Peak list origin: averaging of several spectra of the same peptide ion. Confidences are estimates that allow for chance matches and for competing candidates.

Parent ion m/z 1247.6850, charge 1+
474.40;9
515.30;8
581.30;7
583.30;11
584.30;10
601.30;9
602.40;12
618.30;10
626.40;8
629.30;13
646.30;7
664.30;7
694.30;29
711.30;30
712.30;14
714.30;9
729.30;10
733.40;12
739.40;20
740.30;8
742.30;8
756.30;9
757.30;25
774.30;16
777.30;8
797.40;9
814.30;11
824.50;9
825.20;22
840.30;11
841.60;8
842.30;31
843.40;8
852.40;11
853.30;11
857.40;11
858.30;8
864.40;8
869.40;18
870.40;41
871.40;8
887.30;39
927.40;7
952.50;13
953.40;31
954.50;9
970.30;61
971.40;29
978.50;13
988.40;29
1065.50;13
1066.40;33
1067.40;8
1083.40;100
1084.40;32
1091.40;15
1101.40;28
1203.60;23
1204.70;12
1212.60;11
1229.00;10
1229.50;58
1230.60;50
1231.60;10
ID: GVLNMMQITIK
Confidence: 99%
Mods: none
Molecular formula: C54H98N14O15S2
Monoisotopic mass: 1246.6778 Da
Explained intensity: 41%
Cleavages seen: 9 of 10
Residues the ladder does not order: G1-V2
Peak annotations: y5 at 602.40 | y6 at 733.40 | b7-H2O at 756.30 | b7 at 774.30 | y7 at 864.40 | b8-H2O at 869.40 | b8 at 887.30 | b9-H2O at 970.30 | b9-H2O 13C at 971.40 | y8 at 978.50 | b9 at 988.40 | b10-H2O at 1083.40 | b10-H2O 13C at 1084.40 | y9 at 1091.40 | b10 at 1101.40 | precursor-H2O at 1229.50

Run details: Sample organism: Gallus gallus. The data were collected using CID fragmentation. Fragments were measured at unit resolution, so match them within 0.5 m/z.